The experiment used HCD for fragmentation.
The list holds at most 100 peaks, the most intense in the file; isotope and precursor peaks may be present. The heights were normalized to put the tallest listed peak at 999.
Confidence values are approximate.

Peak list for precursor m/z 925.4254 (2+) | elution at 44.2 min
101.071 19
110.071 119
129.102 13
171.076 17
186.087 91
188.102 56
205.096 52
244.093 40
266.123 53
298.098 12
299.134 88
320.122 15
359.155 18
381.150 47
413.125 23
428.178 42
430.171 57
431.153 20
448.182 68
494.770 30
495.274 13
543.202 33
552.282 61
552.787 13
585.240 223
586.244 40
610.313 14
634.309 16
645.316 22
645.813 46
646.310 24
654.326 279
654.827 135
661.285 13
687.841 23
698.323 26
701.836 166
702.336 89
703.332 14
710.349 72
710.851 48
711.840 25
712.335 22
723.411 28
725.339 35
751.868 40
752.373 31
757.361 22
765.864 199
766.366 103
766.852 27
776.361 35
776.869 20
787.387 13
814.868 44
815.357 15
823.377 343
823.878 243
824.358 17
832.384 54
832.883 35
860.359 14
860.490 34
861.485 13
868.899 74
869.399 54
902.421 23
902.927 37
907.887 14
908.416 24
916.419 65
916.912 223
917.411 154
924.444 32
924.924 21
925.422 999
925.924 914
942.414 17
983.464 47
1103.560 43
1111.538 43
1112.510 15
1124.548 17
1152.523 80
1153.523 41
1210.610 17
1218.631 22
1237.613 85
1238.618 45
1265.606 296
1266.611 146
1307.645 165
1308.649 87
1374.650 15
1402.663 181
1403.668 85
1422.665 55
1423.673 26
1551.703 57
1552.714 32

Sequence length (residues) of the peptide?
A total of 15 residues.

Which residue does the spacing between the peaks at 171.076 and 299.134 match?
Delta = 128.058; match: glutamine (Q) (residue mass 128.059).

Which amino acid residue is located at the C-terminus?
W (tryptophan).

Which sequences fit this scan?
(ac)-AGQEDPVQREIHQDW (confidence 99%)

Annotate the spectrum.
y1 (205.096); y2 (320.122); y3 (448.182); y4 (585.240); y5 (698.323); y7 (983.464); y10 (1307.645); y10^2 (654.326); y11 (1422.665); y11^2 (711.840); y12 (1551.703); y12^2 (776.361); y14^2 (868.899); b2 (171.076); b3 (299.134); b4 (428.178); b5 (543.202); b10 (1152.523); b11 (1265.606); b12 (1402.663); b12^2 (701.836); b13^2 (765.864); b14^2 (823.377); y3-H2O (430.171); y3-NH3 (431.153); y10-H2O^2 (645.316); y10-NH3^2 (645.813); b14-NH3^2 (814.868); a11 (1237.613); prec-H2O^2 (916.419); prec-NH3^2 (916.912); prec^2 (925.422); int. GQ (186.087); int. QD (244.093); int. HQ (266.123); int. HQD (381.150); int. PVQREI (723.411); immonium Q (101.071); immonium H (110.071); y4 iso1 (586.244); y10-NH3^2 iso1 (646.310); y10^2 iso1 (654.827); b12^2 iso1 (702.336); y11^2 iso1 (712.335); b13^2 iso1 (766.366); y12^2 iso1 (776.869); b14^2 iso1 (823.878); y14^2 iso1 (869.399); prec-NH3^2 iso1 (917.411); prec^2 iso1 (925.924); b10 iso1 (1153.523); a11 iso1 (1238.618); b11 iso1 (1266.611); y10 iso1 (1308.649); b12 iso1 (1403.668); y11 iso1 (1423.673); y12 iso1 (1552.714)